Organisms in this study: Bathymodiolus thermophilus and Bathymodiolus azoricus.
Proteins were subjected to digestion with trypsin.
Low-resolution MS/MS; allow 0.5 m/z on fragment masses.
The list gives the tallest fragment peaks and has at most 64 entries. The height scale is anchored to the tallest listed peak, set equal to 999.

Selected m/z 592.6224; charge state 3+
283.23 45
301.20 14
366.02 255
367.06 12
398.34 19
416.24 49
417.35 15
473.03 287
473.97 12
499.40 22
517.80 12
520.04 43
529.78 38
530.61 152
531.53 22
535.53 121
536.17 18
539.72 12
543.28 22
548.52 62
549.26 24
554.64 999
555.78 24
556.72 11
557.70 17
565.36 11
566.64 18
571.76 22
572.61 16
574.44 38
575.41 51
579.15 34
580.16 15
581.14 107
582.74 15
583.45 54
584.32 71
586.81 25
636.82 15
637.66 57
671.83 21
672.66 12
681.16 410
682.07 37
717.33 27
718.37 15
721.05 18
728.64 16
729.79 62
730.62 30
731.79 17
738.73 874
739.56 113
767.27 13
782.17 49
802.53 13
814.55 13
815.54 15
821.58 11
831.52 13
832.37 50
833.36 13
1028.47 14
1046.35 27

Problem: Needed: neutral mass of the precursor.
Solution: Subtract 1.00728 from the m/z and multiply the result by 3: 1774.845 Da.

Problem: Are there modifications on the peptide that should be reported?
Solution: No, none to report.

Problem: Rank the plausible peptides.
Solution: DGKDSVDDVDTLANRR, probability 99%

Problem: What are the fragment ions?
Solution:
y6++ 366.02
y8++ +VD 473.03
y9++ +D 530.61
y11++ +VD 637.66
y12++ +S 681.16
y13++ +D 738.73
y14+++ +K 535.53
y15+++ +G 554.64
b4 416.24
b7 +SVD 717.33
b8 +D 832.37
b10 +VD 1046.35
y4-NH3 499.40
b3-H2O 283.23
b6-H2O 584.32
precursor-H2O+++ 586.81
b4 isotope 417.35
b7 isotope 718.37
b8 isotope 833.36

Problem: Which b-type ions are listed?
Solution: b4, b7, b8 and b10.

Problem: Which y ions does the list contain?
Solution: y6, y8, y9, y11, y12, y13, y14 and y15.